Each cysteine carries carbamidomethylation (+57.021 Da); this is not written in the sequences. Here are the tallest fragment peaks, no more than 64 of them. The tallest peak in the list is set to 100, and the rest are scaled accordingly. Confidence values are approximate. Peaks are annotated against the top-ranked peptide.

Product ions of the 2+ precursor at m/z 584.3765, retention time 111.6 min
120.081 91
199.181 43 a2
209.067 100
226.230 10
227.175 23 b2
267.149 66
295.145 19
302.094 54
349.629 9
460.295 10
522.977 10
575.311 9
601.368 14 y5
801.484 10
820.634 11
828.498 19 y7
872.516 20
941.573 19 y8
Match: IILNIIEAIR [good]; else LLLNILEAIR [speculative]
Mass alone cannot separate the I and L versions.
Molecular formula: C54H98N14O14
Error: -0.2 ppm
Matched intensity: 22%
Bonds covered: 3 of 9
Neutral mass: 1166.738 Da
Order not shown by the fragments: N4-I5, I6-R10

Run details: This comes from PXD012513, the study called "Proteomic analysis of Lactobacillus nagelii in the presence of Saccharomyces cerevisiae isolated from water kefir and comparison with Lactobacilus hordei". Experimental condition: organism: Liquorilactobacillus hordei; strain: TMW 1.1822; material: whole culture cells; treatment: none (single culture); time: 10 hour; medium: water kefir medium. The protein sample was treated with trypsin for digestion. Instrument = Q Exactive HF; fragmentation = HCD.